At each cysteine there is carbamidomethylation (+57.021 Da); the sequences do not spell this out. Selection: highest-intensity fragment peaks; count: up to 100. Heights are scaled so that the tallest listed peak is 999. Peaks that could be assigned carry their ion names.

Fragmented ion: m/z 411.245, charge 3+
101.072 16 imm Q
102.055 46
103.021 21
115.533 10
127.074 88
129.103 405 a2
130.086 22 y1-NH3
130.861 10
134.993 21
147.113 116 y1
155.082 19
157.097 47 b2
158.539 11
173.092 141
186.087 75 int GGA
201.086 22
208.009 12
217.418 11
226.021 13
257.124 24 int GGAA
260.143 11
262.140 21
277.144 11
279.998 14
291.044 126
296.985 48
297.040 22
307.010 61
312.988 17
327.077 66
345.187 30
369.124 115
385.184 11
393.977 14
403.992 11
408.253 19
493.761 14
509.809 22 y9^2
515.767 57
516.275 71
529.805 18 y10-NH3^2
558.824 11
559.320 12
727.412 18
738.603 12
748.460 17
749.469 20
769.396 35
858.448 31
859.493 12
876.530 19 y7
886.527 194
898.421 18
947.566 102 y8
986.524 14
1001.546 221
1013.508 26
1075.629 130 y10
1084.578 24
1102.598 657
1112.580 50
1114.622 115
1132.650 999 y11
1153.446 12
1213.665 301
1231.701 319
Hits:
1. VGGAAQTKIMKK, very strong, 99%
Modifications: none; Matched intensity: 38%; Cleavages seen: 6 of 11; Protein: ATP synthase subunit alpha (atpA, P0ABB2); Protein positions: 377-388; Precursor neutral mass: 1230.713 Da; Order taken from the database: Q6-K11

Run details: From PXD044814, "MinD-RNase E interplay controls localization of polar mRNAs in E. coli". The origin of the sample is Escherichia coli. Recorded for this sample: strain: chi1488 (minicell-producing); material: minicells (cell poles); extract: anti-GFP pull-down of MS2-GFP-bound RNA, on-bead tryptic digest. Proteins were cut into peptides with trypsin. The data come from Q Exactive Plus. Multiply charged fragments may be listed at their singly charged m/z, since the data were charge-deconvoluted.